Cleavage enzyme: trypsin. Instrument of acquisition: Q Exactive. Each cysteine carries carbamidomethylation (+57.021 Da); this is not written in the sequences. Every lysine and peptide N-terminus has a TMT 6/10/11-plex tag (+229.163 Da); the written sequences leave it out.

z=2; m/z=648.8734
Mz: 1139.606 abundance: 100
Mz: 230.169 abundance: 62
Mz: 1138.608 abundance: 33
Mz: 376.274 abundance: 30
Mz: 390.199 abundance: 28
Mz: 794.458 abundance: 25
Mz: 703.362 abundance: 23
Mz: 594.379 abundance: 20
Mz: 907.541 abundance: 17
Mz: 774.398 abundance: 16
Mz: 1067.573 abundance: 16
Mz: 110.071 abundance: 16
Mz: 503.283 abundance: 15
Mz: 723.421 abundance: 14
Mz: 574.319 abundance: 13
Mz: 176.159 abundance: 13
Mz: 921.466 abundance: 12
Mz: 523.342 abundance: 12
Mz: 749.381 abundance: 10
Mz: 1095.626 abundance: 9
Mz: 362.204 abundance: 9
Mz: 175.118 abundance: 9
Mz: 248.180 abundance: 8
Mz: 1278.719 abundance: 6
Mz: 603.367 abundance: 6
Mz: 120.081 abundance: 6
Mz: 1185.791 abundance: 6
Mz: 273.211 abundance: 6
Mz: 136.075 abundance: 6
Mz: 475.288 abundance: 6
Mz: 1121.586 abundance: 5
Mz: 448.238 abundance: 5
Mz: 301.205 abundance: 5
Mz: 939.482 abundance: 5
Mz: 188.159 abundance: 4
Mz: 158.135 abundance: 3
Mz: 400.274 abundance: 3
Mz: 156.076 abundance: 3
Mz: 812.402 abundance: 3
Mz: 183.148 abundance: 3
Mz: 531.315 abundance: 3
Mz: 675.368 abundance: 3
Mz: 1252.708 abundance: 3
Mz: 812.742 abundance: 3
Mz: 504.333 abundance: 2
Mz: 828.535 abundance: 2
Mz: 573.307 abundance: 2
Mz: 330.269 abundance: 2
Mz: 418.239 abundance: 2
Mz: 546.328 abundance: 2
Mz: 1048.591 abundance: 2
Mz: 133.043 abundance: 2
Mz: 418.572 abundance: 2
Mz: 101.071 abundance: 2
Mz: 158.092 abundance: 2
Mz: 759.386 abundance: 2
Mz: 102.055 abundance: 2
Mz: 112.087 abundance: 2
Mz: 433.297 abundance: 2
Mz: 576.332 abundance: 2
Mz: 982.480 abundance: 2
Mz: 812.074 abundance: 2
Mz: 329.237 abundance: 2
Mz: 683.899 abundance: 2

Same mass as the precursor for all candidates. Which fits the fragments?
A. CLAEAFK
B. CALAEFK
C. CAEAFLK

A, CLAEAFK. Counting the matched b and y ions gives 12 for A, 8 for B and 4 for C.

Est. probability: 99%
Fragment assignments: 102.055 (Imm-E), 120.081 (Imm-F), 133.043 (Imm-C(cam)), 230.169 (whole tag), 362.204 (a1), 376.274 (y1), 390.199 (b1), 475.288 (a2), 503.283 (b2), 523.342 (y2), 546.328 (a3), 574.319 (b3), 594.379 (y3), 675.368 (a4), 703.362 (b4), 723.421 (y4), 774.398 (b5), 794.458 (y5), 907.541 (y6), 921.466 (b6)